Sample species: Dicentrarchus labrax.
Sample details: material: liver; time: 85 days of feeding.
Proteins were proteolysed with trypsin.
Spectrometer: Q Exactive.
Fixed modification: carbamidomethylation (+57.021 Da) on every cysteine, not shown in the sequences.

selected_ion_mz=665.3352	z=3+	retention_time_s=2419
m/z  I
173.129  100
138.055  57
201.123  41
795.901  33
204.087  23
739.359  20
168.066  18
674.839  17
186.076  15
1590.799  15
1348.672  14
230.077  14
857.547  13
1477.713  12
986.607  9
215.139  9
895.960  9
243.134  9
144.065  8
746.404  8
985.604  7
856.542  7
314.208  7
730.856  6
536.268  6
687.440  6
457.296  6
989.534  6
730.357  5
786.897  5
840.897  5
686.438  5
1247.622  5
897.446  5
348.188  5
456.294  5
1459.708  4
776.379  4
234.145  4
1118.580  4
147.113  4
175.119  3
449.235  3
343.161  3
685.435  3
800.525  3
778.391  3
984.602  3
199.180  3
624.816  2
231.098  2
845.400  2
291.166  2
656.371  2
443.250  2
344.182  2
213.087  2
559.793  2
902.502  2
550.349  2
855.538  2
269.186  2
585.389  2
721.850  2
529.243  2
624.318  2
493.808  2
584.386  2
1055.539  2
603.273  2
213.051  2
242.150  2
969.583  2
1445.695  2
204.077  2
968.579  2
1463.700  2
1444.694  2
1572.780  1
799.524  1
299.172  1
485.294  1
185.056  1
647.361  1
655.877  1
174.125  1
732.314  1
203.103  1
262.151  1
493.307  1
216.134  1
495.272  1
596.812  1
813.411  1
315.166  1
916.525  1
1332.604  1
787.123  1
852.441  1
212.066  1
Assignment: SLLETEESRPISTGGSK, carrying O-linked sugar of composition HexNAc1 (+203.079 Da) at an undetermined site (very likely)
Measured neutral mass: 1992.984 Da
Labelled peaks: 173.129 a2; 138.055 HexNAc fragment oxonium; 201.123 b2; 795.901 y15(2+); 204.087 HexNAc oxonium; 739.359 y14(2+); 168.066 HexNAc-2H2O oxonium; 674.839 y13(2+); 186.076 HexNAc-H2O oxonium; 1590.799 y15; 1348.672 y13; 1477.713 y14; 215.139 int LE-28; 895.960 Y0(2+); 243.134 int LE; 144.065 HexNAc fragment oxonium; 746.404 y8; 314.208 b3; 730.856 y14-18(2+) 13C; 536.268 y6; 989.534 y10; 730.357 y14-18(2+); 786.897 y15-18(2+); 1247.622 y12; 348.188 y4; 1459.708 y14-18; 234.145 y2; 1118.580 y11; 147.113 y1; 449.235 y5; 624.816 y12(2+) 13C; 231.098 int ET; 291.166 y3; 443.250 b4; 344.182 int LET; 213.087 int ET-18; 559.793 y11(2+); 902.502 y9; 624.318 y12(2+); 1572.780 y15-18; 203.103 int ET-28; 216.134 y2-18; 495.272 y10(2+); 852.441 y16(2+)